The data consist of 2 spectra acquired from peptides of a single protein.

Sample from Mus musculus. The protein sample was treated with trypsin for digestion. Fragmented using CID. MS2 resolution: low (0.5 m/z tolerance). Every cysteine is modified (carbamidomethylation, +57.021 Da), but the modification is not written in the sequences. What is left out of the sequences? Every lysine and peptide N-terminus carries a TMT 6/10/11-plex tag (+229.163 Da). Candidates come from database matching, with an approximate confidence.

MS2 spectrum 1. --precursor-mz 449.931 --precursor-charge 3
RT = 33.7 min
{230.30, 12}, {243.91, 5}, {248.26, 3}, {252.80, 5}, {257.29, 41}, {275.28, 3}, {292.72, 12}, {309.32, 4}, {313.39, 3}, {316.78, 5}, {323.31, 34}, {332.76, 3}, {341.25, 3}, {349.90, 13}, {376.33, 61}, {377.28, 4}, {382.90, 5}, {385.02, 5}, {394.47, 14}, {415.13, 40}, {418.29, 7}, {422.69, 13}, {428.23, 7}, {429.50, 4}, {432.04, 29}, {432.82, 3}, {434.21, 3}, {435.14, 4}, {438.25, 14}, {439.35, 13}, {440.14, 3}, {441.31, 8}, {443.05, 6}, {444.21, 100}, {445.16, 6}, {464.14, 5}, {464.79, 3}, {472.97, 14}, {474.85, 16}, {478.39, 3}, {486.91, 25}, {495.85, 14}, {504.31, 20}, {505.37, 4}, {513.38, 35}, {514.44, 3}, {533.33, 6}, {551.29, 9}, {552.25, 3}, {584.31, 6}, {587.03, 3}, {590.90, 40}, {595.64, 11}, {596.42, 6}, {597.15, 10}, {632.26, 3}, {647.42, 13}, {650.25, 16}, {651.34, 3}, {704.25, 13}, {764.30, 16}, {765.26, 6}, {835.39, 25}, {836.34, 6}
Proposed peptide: YASVNAHK
Match confidence: near certain, 99%
Close rivals: nothing close
Peak labels: 257.29 = y2^2+; 292.72 = y3^2+; 349.90 = y4^2+; 376.33 = y1; 377.28 = y1 M+1; 444.21 = prec-H2O^3+; 464.14 = b2; 486.91 = b7^2+; 513.38 = y2; 514.44 = y2 M+1; 533.33 = b3-H2O; 551.29 = b3; 552.25 = b3 M+1; 584.31 = y3; 650.25 = b4; 651.34 = b4 M+1; 764.30 = b5; 765.26 = b5 M+1; 835.39 = b6; 836.34 = b6 M+1

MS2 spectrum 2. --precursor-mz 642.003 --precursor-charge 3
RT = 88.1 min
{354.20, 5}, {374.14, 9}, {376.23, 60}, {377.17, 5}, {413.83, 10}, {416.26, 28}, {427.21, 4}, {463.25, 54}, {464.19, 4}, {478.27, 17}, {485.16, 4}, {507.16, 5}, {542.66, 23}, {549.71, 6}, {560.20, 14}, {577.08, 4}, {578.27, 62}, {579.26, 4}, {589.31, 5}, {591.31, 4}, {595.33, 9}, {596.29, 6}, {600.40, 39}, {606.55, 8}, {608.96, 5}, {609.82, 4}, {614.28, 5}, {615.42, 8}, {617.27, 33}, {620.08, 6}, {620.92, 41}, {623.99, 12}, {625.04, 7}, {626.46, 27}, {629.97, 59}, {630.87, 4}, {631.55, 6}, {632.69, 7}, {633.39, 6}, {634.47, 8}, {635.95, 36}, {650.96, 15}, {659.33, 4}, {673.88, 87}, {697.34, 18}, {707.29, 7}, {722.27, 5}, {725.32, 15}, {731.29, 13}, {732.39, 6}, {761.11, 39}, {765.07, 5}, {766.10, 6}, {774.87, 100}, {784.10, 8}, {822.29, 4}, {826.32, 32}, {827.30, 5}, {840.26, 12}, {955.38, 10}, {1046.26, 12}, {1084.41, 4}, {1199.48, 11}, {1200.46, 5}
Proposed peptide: SVPLAEEEDFDSK
Match confidence: near certain, 99%
Close rivals: nothing close
Peak labels: 376.23 = y1; 377.17 = y1 M+1; 413.83 = b6^2+; 416.26 = b2; 463.25 = y2; 464.19 = y2 M+1; 478.27 = b7^2+; 542.66 = b8^2+; 549.71 = y7^2+; 560.20 = y3-H2O; 578.27 = y3; 579.26 = y3 M+1; 591.31 = b9-H2O^2+; 600.40 = b9^2+; 614.28 = y8^2+; 626.46 = b4; 635.95 = prec-H2O^3+; 673.88 = b10^2+; 697.34 = b5; 707.29 = y4-H2O; 722.27 = b11-H2O^2+; 725.32 = y4; 731.29 = b11^2+; 774.87 = b12^2+; 822.29 = y5-H2O; 826.32 = b6; 827.30 = b6 M+1; 840.26 = y5; 955.38 = b7; 1084.41 = b8; 1199.48 = b9; 1200.46 = b9 M+1

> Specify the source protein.
Tau-tubulin kinase 1 (Ttbk1, Q6PCN3).

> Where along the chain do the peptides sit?
YASVNAHK (205-212), SVPLAEEEDFDSK (530-542).

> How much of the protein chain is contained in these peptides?
They cover 21 of 1308 residues (2%).